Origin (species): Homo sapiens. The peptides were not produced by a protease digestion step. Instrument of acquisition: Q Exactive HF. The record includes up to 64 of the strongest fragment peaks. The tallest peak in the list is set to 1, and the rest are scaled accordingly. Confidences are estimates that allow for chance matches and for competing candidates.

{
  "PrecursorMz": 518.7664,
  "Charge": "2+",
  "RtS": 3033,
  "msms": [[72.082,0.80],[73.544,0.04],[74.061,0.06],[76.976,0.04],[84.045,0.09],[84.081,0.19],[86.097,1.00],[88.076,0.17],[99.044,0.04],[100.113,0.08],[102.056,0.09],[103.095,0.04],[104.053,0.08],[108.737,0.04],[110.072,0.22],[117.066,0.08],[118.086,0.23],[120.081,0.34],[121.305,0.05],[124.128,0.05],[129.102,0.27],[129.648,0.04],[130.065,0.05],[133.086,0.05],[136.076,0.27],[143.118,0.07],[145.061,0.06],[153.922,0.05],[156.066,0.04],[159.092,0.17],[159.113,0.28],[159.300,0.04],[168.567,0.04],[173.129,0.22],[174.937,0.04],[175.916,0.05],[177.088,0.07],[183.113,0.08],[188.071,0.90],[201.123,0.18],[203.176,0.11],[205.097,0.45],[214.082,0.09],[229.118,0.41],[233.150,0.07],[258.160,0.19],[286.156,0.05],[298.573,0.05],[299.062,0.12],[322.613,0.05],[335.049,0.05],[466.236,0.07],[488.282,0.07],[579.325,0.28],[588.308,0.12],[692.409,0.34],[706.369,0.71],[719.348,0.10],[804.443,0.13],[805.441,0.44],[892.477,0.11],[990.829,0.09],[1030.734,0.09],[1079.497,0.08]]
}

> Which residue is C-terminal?
Tryptophan, written W.

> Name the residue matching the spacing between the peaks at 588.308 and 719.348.
The separation is 131.040, consistent with methionine (M) at residue mass 131.040.

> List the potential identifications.
GSSVTRMLW (prob. 0.99)

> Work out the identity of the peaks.
72.082  Imm-V
74.061  Imm-T
86.097  Imm-L/I
104.053  Imm-M
117.066  a2
145.061  b2
159.092  Imm-W
205.097  y1
214.082  b3-H2O
588.308  b6
706.369  y5
719.348  b7
805.441  y6
892.477  y7

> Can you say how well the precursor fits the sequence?
The calculated m/z comes out at 518.7659, for an error of +1.1 ppm.

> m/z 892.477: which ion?
The identity of the m/z 892.477 peak is y7: the last 7 residues (SVTRMLW), charge 1+.

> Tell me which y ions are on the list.
y1, y5, y6 and y7.

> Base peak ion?
Ion: Imm-L/I. m/z: 86.097. Corresponds to the immonium ion of leucine or isoleucine.